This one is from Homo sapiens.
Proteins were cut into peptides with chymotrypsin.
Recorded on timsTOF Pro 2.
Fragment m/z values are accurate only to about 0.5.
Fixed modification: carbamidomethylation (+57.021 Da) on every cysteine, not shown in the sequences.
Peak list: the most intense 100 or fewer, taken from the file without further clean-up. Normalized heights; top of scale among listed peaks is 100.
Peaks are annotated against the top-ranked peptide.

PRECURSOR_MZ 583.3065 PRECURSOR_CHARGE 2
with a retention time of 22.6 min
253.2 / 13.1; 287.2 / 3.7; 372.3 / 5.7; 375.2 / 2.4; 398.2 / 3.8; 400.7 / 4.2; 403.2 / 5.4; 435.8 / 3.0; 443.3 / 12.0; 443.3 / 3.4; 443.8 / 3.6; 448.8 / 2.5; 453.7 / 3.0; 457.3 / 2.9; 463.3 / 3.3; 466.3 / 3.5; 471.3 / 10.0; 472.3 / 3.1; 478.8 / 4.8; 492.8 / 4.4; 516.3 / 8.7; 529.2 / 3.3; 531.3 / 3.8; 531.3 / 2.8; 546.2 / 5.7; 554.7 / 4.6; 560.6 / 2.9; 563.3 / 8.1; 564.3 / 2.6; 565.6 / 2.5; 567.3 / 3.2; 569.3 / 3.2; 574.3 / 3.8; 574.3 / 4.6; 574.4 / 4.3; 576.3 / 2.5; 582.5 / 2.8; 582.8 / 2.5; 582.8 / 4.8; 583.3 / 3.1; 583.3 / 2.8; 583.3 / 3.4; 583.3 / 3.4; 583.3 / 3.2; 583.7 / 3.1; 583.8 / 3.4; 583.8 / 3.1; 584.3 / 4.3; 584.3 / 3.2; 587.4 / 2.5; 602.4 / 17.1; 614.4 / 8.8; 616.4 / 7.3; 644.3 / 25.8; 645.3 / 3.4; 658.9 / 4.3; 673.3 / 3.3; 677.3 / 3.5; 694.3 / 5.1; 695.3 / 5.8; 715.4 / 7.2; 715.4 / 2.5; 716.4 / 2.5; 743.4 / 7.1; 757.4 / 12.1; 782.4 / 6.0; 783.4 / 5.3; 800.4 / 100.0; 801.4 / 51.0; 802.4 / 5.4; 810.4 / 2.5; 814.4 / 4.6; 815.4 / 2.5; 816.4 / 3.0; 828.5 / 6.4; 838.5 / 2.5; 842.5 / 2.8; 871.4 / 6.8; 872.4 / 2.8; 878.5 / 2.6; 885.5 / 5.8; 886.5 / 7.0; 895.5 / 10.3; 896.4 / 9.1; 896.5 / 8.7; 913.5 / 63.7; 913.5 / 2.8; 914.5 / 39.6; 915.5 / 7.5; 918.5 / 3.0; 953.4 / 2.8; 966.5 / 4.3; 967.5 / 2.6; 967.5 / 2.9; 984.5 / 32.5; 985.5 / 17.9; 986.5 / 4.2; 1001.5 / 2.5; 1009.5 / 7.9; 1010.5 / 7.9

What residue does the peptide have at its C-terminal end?
It is tyrosine (Y).

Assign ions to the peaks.
253.2 y2, 1009.5 y9, 398.2 b4, 614.4 b6, 743.4 b7, 800.4 b8, 913.5 b9, 984.5 b10, 878.5 y8-H2O, 782.4 b8-H2O, 895.5 b9-H2O, 966.5 b10-H2O, 471.3 a5, 801.4 b8 13C, 985.5 b10 13C

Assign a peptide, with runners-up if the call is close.
1. GVLKTDEGIAY | 99%

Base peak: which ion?
m/z 800.4: b8, the first 8 residues (GVLKTDEG), charge 1+.

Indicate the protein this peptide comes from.
Peroxiredoxin-2 (PRDX2, P32119), residues 116 to 126.

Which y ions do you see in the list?
y2 and y9.